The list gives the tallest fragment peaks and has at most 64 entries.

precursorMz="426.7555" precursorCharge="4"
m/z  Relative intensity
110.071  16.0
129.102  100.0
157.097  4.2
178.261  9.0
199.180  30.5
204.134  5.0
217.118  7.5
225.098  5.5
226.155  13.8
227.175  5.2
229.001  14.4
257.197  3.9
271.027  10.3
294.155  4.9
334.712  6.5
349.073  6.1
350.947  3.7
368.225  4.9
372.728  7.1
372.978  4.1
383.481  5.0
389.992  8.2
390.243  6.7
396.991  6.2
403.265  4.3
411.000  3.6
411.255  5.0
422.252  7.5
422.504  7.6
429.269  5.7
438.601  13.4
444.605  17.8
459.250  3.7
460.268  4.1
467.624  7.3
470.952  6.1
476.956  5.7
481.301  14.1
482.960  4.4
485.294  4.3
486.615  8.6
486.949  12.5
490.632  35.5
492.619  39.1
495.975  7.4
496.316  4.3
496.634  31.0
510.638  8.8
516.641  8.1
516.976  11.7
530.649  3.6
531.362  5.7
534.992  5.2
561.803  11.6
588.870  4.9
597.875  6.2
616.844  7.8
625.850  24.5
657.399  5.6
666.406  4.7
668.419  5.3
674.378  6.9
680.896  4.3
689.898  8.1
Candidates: {"GVHSHKKKKIRTSPT": 0.80}
Neutral mass: 1702.993 Da
Annotated peaks: H immonium = 110.071 | a_2 = 129.102 | b_2 = 157.097 | y_2 = 217.118 | b_3 = 294.155 | p-H2O 4+ = 422.252 | p-H2O 4+ iso1 = 422.504 | b_12 3+ = 467.624 | y_12 3+ = 470.952 | b_13 3+ = 496.634 | y_13 3+ = 516.641 | y_13 3+ iso1 = 516.976 | y_6 = 674.378

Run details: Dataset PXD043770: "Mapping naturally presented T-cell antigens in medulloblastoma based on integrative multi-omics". The material is from Homo sapiens. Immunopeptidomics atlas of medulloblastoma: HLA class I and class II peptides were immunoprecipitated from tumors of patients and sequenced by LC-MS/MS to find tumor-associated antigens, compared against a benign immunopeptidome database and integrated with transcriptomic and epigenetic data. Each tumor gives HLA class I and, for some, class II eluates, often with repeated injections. Conditions of this sample: material: brain tumor tissue; clinical group: medulloblastoma; extract: HLA class II immunoprecipitation (Tü39 and L243). The analysis was done without digesting the sample with a protease. Note that the data were acquired on Orbitrap Fusion Lumos with HCD fragmentation.